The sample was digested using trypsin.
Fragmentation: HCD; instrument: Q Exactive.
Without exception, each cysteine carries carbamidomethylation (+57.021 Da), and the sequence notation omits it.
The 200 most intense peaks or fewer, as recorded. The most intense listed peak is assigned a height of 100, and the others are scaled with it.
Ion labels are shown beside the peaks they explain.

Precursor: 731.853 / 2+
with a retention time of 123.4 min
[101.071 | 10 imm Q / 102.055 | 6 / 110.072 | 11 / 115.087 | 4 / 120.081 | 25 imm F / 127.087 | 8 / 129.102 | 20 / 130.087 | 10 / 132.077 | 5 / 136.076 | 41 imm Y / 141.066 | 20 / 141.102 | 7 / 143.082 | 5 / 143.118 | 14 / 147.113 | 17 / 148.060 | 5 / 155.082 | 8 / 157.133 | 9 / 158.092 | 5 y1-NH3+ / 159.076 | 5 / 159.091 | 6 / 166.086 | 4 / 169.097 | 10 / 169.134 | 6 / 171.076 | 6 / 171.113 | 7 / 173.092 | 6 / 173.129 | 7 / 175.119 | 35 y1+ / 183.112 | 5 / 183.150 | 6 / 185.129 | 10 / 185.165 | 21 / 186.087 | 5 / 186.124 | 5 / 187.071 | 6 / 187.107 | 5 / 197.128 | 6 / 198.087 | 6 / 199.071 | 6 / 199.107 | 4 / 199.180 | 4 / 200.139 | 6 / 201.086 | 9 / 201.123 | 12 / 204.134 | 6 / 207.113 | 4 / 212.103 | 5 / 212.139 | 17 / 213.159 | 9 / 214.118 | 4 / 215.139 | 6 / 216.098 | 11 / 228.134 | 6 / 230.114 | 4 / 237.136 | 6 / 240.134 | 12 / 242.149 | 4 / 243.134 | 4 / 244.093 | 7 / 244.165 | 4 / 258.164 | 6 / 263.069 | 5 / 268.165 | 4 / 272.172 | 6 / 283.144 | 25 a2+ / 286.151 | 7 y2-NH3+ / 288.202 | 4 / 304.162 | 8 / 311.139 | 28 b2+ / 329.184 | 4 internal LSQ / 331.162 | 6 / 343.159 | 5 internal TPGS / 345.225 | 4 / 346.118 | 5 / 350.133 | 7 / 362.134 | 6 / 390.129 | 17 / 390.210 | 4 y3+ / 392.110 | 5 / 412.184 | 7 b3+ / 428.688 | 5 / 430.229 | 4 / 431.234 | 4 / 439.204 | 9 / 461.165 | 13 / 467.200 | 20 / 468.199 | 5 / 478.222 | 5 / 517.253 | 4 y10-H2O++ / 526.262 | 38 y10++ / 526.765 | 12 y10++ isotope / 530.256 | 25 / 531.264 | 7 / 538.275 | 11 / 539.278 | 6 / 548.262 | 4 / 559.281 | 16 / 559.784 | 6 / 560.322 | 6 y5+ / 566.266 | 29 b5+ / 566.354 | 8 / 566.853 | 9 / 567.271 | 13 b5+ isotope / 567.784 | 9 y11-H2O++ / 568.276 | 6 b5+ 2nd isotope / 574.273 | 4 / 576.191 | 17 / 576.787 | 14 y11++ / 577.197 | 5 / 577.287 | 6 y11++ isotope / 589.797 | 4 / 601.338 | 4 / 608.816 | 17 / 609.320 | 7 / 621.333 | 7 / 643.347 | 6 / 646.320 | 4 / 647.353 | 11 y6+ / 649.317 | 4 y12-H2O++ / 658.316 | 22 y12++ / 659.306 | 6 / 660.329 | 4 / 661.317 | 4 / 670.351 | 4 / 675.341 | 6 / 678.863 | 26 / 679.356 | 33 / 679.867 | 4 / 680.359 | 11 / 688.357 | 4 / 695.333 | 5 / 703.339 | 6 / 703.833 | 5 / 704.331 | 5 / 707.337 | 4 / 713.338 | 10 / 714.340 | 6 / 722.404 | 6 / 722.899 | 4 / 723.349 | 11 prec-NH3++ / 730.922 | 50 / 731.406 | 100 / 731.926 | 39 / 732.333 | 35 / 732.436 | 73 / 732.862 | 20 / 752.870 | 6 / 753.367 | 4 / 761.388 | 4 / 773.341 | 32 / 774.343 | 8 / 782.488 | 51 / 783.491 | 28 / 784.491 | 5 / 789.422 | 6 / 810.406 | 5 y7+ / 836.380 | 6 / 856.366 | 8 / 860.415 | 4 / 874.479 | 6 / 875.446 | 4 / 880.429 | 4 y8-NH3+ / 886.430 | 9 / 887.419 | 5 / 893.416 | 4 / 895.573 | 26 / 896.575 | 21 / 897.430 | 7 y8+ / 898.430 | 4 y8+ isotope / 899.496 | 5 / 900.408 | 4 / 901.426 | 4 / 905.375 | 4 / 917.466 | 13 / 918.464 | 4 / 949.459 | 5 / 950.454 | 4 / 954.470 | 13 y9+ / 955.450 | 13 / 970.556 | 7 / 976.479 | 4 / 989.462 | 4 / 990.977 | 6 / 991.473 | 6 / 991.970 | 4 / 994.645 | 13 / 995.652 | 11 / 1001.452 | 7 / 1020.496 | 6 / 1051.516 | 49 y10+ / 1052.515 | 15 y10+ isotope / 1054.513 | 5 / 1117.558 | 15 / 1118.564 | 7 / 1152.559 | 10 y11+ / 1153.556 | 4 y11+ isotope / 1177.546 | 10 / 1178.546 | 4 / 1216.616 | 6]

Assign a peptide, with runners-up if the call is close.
{"FYTPGSYSGLSQR": "99%"}